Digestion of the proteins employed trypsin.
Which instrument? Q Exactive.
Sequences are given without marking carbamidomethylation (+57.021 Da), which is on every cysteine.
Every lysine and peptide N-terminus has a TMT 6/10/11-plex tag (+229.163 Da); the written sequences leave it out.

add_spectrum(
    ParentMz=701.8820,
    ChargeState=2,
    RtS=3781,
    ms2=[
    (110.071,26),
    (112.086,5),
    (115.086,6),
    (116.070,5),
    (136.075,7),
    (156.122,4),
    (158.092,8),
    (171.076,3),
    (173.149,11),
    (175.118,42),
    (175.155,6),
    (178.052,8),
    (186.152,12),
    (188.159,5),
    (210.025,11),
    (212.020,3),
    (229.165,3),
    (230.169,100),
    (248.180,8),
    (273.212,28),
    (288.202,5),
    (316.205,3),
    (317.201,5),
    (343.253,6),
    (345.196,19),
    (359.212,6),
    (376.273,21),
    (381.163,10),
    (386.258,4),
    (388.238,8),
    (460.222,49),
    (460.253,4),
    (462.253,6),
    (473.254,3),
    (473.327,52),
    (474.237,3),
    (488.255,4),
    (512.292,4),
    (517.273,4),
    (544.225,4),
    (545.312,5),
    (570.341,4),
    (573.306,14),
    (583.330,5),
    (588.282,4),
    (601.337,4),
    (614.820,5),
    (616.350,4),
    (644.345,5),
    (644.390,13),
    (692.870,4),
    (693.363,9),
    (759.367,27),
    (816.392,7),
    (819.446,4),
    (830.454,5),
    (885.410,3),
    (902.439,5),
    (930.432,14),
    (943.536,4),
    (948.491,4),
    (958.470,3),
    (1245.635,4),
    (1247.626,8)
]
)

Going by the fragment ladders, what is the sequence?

Precursor m/z 701.8820 at 2+ works out to 1401.749 Da neutral mass.

y series, read from the C-terminus, starting from water plus a proton (19.018):
y1 376.273: +357.255 = K(+229.16)
y2 473.327: +97.054 = P
y4 644.390: +171.063 = a gap (could be G + N, in either order)
y ion 830.454: +186.064 = a gap (could be W, or A + D, or E + G, in either order)
y ion 943.536: +113.082 = L/I
Delta (MH+ - last y): 459.22 = tentatively D + D, after taking off the terminal +229.16

b series, read from the N-terminus, starting from a proton (1.007):
b1 345.196: +344.189 = D with the terminal +229.16
b2 460.222: +115.026 = D
b3 573.306: +113.084 = L/I
b4 644.345: +71.039 = A
b5 759.367: +115.022 = D
b6 816.392: +57.025 = G
b7 930.432: +114.040 = N
MH+ - H2O - last b ion: 454.31 = a gap (could be K(+229.16) + P, in either order)

Peptide matched to the spectrum: DDIADGNPK, computed mass 1401.751 Da. The steps do not tell L from I, so the letters chosen there are not shown by the ladders.

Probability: 99%
Assignments:
* 376.273 = y1
* 473.327 = y2
* 644.390 = y4
* 830.454 = y6
* 943.536 = y7
* 345.196 = b1
* 460.222 = b2
* 573.306 = b3
* 644.345 = b4
* 759.367 = b5
* 816.392 = b6
* 930.432 = b7
* 570.341 = y3-NH3
* 317.201 = a1
* 545.312 = a3
* 616.350 = a4
* 902.439 = a7
* 692.870 = precursor-H2O^2
* 693.363 = precursor-NH3^2
* 230.169 = whole tag